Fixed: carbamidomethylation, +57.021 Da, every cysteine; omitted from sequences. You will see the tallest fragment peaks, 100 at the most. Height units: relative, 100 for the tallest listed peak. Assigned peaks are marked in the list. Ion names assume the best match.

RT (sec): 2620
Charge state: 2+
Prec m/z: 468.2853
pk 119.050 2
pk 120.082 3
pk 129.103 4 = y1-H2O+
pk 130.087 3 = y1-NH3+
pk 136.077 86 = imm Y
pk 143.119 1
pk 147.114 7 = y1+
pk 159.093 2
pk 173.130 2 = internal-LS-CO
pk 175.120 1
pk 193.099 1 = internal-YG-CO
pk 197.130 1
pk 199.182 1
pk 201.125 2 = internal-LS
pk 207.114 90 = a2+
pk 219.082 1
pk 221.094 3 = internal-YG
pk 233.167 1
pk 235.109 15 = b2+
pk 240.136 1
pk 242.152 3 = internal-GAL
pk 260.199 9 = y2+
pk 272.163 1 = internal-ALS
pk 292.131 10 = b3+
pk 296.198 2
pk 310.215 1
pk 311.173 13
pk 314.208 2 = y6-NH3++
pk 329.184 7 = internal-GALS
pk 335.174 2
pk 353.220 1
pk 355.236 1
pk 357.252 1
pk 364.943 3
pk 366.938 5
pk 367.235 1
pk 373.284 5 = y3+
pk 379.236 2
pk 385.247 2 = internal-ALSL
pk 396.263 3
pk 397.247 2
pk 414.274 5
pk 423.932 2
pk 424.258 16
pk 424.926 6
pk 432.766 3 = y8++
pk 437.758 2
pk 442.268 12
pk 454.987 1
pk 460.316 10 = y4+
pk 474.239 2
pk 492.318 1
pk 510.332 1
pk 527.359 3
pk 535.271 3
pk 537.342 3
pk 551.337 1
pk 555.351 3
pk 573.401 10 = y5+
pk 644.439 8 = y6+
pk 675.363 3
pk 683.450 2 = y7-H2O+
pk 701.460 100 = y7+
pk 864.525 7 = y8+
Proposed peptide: AYGALSLIK (0.99)
Modified residues: none
Formula: C44H74N10O12
Monoisotopic mass: 934.5488 Da
Precursor mass error: +7.8 ppm
Bonds covered: 8 of 8
Source protein: Ras and Rab interactor 2 (RIN2, Q8WYP3)
Location: 741-749

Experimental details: The sample derives from Homo sapiens. Acquired with HCD fragmentation.